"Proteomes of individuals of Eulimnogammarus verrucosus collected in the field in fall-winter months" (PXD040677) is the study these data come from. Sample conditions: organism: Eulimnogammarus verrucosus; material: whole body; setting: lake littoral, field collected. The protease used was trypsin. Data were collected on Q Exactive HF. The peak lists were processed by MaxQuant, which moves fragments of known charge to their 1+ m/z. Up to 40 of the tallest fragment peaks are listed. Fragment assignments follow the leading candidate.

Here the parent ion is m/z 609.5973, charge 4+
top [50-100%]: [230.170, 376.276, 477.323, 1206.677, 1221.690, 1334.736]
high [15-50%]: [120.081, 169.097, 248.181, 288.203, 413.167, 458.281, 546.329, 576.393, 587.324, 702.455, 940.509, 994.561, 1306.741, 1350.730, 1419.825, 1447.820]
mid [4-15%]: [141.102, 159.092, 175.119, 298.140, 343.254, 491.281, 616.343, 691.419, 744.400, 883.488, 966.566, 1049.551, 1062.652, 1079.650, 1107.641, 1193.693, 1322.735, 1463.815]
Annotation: none made
Proposed peptide: unidentified
Precursor neutral mass: 2434.360 Da